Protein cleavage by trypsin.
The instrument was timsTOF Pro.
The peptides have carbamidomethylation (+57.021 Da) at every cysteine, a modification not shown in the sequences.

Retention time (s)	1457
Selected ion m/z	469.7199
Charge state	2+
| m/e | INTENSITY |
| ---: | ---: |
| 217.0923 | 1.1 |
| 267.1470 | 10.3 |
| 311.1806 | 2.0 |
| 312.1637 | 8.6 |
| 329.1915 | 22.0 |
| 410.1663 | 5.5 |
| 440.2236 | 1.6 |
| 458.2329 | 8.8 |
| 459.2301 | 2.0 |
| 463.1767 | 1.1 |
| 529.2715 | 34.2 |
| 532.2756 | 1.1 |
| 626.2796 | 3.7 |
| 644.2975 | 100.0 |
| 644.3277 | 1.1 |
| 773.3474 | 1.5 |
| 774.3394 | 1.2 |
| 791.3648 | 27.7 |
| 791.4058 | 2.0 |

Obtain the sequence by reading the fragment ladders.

With m/z 469.7199 and charge 2+, the precursor has a neutral mass of 937.425 Da.

The y series goes from the C-terminus, and its starting value is water plus a proton (19.018):
y 329.1915: +310.1737 = a gap (residues unknown)
y 458.2329: +129.0414 = E
y 529.2715: +71.0386 = A
y 644.2975: +115.0260 = D
y 791.3648: +147.0673 = F
MH+ exceeds the last y ion by 147.07, corresponding to F

Combined: FFDAE(310.1737 Da). These steps give only the mass of each gap.

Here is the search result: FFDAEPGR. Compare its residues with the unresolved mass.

PGR weighs 310.175, for the gap of 310.1737.
Total: 937.429 Da calculated, 937.425 Da from the precursor.

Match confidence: secure, 99%
What each peak is: 644.2975 -> y6, 529.2715 -> y5, 791.3648 -> y7, 329.1915 -> y3, 267.1470 -> a2, 458.2329 -> y4, 312.1637 -> y3-NH3, 410.1663 -> b3, 311.1806 -> y3-H2O, 440.2236 -> y4-H2O, 773.3474 -> y7-H2O, 774.3394 -> y7-NH3, 463.1767 -> int. FDAE